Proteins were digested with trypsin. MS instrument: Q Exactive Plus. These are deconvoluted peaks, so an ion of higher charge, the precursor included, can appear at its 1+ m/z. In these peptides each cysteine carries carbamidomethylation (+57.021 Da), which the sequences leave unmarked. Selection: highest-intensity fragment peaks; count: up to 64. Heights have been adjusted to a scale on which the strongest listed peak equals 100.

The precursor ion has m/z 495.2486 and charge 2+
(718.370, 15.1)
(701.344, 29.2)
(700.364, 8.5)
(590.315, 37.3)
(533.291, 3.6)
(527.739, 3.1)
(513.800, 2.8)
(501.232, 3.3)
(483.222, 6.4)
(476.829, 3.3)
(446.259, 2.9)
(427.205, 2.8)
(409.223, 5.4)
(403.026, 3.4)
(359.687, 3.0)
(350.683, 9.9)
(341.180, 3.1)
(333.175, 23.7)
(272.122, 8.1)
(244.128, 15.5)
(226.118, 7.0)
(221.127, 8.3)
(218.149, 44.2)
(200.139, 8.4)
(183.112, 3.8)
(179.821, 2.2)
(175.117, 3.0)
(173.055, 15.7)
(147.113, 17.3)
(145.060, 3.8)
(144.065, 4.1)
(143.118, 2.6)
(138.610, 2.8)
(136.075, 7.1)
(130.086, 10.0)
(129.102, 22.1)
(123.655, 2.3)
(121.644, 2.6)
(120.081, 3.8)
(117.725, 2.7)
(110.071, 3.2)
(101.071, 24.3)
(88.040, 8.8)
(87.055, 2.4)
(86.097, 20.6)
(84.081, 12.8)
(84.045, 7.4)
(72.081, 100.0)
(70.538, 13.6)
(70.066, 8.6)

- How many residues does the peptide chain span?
  It contains 10 residues.

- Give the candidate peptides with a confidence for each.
  DGVQGSLN(+0.98)AK
How sure: near certain, 99%

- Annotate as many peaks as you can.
  147.11 y1, 218.15 y2, 333.18 y3, 446.26 y4, 533.29 y5, 590.32 y6, 718.37 y7, 359.69 y7++, 409.22 y8++, 173.06 b2, 272.12 b3, 129.10 y1-H2O, 130.09 y1-NH3, 200.14 y2-H2O, 700.36 y7-H2O, 701.34 y7-NH3, 350.68 y7-H2O++, 88.04 a1, 145.06 a2, 244.13 a3, 72.08 V immonium, 84.05 Q-NH3 immonium, 84.08 K-NH3 immonium, 86.10 L/I immonium, 101.07 Q immonium

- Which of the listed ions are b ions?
  b2 and b3.

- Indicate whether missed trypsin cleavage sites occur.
  Count: 0.

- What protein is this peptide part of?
  DUF4468 domain-containing protein (BKM63_03405, A0A1J7BXA1), residues 214 to 223; the same sequence is also encoded elsewhere (other genes: 1).